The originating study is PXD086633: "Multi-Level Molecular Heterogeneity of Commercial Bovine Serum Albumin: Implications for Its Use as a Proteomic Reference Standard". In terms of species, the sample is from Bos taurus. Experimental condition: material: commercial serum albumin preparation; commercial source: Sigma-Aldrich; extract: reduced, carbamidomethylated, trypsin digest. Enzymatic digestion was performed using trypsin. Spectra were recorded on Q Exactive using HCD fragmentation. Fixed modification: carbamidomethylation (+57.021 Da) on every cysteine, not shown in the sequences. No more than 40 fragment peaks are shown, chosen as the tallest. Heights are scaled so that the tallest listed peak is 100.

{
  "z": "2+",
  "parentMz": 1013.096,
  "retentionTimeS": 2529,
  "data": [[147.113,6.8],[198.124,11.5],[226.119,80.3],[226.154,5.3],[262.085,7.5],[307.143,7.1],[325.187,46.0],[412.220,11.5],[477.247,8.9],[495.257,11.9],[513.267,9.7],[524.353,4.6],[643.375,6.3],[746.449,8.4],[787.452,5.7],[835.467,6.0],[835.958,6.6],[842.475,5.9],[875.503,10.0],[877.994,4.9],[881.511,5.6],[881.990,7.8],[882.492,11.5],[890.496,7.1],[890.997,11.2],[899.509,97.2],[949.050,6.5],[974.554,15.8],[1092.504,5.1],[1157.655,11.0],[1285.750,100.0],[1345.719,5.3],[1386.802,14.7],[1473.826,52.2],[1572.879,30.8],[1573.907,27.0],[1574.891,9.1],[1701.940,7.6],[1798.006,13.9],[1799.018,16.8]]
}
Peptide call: KVPQVSTPTLVEVSRSLGK
P(correct): 99%
PTMs: none
Calculated mass: 2024.1630 Da
Matched intensity: 78%
Bond coverage: 10 of 18
Protein's organism: Bos taurus
Neutral mass: 2024.177 Da
Stretches of unproven order: P3-Q4, P8-L10, V13-G18
Ions assigned: 147.113: y1, 746.449: y7, 875.503: y8, 974.554: y9, 1285.750: y12, 643.375: y12 2+, 1386.802: y13, 1473.826: y14, 1572.879: y15, 1798.006: y17, 899.509: y17 2+, 949.050: y18 2+, 842.475: y16-NH3 2+, 890.496: y17-H2O 2+, 890.997: y17-NH3 2+, 198.124: int. PQ-CO, 226.119: int. PQ, 325.187: int. VPQ, 412.220: int. PQVS, 513.267: int. PQVST, 1799.018: y17 iso1